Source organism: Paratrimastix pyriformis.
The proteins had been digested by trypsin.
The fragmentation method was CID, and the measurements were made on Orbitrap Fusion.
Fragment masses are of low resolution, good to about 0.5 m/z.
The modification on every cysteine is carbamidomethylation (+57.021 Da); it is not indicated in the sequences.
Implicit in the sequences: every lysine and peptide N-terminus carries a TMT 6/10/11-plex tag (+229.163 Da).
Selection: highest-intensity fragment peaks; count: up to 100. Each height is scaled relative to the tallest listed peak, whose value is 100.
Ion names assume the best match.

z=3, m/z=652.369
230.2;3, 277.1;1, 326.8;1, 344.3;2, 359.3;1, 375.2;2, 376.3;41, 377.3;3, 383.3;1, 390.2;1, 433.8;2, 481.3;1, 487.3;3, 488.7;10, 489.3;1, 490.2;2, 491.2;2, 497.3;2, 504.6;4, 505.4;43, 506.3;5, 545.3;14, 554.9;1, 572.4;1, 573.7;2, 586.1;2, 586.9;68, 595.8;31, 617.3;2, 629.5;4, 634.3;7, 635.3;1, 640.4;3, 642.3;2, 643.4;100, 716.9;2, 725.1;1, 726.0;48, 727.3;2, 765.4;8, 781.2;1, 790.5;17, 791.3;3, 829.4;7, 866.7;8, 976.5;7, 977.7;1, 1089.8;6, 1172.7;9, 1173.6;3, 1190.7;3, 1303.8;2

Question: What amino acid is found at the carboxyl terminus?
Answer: K, lysine.

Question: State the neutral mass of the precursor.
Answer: 1954.085 Da, where the mass equals 3 times (m/z − 1.00728).

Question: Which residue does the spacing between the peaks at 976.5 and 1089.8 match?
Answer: The step is 113.3; leucine or isoleucine (L/I) has residue mass 113.1 and matches it.

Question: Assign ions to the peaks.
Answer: {"376.3": "y1 +K", "505.4": "y2 +E", "765.4": "y4 +LF", "866.7": "y5 +T", "433.8": "y5++", "344.3": "b2 +GG", "829.4": "b6", "976.5": "b7 +F", "488.7": "b7++", "1089.8": "b8 +L", "545.3": "b8++", "1190.7": "b9 +T", "595.8": "b9++", "1303.8": "b10 +L", "726.0": "b11++ +F", "790.5": "b12++ +E", "487.3": "y2-H2O", "634.3": "y3-H2O", "1172.7": "b9-H2O", "586.9": "b9-H2O++", "643.4": "b10-H2O++", "716.9": "b11-H2O++", "377.3": "y1 13C", "506.3": "y2 13C", "635.3": "y3-H2O 13C", "977.7": "b7 13C"}

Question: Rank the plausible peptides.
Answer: GGLDEQFLTLFEK
Certainty: confident, 99%

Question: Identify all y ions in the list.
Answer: y1, y2, y4 and y5.

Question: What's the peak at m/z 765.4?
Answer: The signal at m/z 765.4 corresponds to y4, namely the last 4 residues (LFEK), charge 1+.